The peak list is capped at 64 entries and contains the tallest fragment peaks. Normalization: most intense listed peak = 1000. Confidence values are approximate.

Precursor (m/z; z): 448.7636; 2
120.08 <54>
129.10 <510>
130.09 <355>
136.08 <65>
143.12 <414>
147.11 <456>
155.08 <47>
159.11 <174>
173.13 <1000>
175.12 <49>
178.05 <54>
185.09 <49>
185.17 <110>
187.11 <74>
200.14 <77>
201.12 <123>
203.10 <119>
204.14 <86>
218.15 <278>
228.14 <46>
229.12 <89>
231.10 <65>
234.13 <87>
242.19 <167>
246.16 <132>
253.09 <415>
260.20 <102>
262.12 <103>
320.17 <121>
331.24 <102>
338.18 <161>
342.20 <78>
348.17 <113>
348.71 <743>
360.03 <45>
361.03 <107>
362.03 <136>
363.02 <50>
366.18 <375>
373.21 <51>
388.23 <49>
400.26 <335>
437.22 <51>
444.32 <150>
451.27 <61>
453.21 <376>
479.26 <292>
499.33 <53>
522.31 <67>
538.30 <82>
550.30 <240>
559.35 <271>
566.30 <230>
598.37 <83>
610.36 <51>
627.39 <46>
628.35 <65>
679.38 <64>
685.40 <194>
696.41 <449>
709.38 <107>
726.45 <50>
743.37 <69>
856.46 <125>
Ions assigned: y1 (147.11); y2 (218.15); y3 (331.24); y4 (444.32); y5 (559.35); y6 (696.41); y6 2+ (348.71); b2 (201.12); b3 (338.18); b4 (453.21); b5 (566.30); b6 (679.38); y1-H2O (129.10); y1-NH3 (130.09); y2-H2O (200.14); b3-H2O (320.17); a2 (173.13); a5 (538.30); int DI (229.12); int HD (253.09); int DIL (342.20); int IHD (366.18); int IHDI (479.26)
Leading candidate: SIHDILAK (0.99)
Calculated mass: 895.5127 Da
Explained intensity: 62%
Species: Kuenenia stuttgartiensis
Measured neutral mass: 895.513 Da
Residues the ladder does not order: S1-I2

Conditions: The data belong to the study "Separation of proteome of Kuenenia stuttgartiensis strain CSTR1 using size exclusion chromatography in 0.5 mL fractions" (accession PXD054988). The sample is from Candidatus Kuenenia stuttgartensis. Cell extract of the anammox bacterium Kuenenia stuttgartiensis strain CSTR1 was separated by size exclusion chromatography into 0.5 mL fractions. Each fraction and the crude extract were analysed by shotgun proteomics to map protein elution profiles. Sample conditions: run type: fraction series; strain: CSTR1; material: cell extract; extract: size exclusion fraction F17 (0.5 mL); fraction: F17. The digest was prepared with trypsin. Fragment spectra were generated by HCD and measured on Orbitrap Fusion.